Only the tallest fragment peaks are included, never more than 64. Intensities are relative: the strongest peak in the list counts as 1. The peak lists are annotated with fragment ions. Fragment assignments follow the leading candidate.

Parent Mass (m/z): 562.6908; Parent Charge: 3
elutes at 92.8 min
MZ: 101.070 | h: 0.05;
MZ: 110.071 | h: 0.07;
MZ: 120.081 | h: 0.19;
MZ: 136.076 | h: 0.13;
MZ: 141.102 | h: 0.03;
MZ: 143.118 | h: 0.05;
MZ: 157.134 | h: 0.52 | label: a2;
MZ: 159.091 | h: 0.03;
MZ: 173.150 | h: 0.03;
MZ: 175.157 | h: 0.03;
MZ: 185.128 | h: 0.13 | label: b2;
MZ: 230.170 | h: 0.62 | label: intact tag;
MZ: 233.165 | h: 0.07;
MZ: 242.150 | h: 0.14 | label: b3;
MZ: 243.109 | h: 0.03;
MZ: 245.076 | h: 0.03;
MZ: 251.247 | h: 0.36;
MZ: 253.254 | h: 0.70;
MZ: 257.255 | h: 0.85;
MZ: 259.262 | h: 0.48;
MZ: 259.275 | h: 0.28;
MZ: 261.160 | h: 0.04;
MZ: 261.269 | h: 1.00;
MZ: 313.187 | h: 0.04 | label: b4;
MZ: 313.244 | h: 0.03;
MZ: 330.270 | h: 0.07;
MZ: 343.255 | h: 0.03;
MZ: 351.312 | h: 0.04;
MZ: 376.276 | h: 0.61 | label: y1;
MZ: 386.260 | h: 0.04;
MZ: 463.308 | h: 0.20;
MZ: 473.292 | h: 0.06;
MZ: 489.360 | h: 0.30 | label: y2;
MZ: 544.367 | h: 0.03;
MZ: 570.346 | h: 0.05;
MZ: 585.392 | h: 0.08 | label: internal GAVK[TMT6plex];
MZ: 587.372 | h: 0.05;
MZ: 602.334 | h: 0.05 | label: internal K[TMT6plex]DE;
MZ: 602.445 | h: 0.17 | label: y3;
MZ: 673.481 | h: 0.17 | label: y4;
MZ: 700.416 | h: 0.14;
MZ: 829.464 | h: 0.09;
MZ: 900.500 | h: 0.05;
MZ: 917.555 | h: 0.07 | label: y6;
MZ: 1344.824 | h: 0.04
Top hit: AIGAVK[TMT6plex]DEALIK[TMT6plex]
ID confidence: confident
Monoisotopic mass: 1685.0493 Da | Precursor mass error: +0.8 ppm | Explained intensity: 35% | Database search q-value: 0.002 | Residues whose order the peaks leave open: A1-I2, V5-K6, D7-E8

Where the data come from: The sample under study is from Mytilus galloprovincialis. The sample: run type: fraction series; material: hemocytes; tmt mix: 5 control and 5 Vibrio splendidus infected pools; fraction: high pH fraction 4. The peptides come from proteins digested with trypsin. Analysis was carried out on LTQ Orbitrap Elite.